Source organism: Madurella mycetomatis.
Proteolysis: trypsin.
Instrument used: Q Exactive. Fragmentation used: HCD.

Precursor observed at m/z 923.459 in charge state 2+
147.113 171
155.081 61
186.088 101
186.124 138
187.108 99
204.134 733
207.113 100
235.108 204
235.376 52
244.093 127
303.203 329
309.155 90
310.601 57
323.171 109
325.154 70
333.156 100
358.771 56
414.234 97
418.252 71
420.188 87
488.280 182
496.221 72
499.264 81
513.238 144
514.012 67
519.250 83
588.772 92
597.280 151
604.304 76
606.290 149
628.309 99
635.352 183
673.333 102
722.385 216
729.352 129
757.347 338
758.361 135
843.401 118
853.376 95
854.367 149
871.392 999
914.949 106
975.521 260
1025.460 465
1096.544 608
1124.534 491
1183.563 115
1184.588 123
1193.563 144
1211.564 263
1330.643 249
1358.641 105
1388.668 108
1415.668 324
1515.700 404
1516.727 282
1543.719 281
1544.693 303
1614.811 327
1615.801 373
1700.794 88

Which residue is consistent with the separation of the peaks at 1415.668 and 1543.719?
Subtraction gives 128.051, which matches the residue mass of glutamine (Q) (128.059).

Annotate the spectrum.
147.113 (y1+); 155.081 (int. PG); 186.088 (int. GQ); 186.124 (y2-H2O+); 187.108 (y2-NH3+); 204.134 (y2+); 207.113 (int. SF-CO); 235.108 (int. SF); 244.093 (b2+); 303.203 (y3+); 325.154 (b3-H2O+); 333.156 (int. FGQ); 414.234 (y4-NH3+); 420.188 (int. SFGQ); 488.280 (y5+); 499.264 (b4+); 513.238 (b9++); 597.280 (b11-H2O++); 606.290 (b11++); 628.309 (b5+); 635.352 (y6+); 722.385 (y7+); 729.352 (a6+); 757.347 (b6+); 843.401 (a7+); 853.376 (b7-H2O+); 854.367 (b7-NH3+); 871.392 (b7+); 914.949 (p-NH3++); 975.521 (y10+); 1025.460 (b9+); 1096.544 (a10+); 1124.534 (b10+); 1193.563 (b11-H2O+); 1211.564 (b11+); 1330.643 (y13-NH3+); 1358.641 (b12+); 1415.668 (b13+); 1543.719 (b14+)

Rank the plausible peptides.
* ENVREENPGVSFGQVGK (very high, 99%)

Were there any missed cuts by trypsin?
The peptide has 1, after R4.

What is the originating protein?
Non-histone chromosomal protein 6 (MMYC01_201043, A0A175WDV3), residues 40 to 56.

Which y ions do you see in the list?
y1, y2, y3, y5, y6, y7 and y10.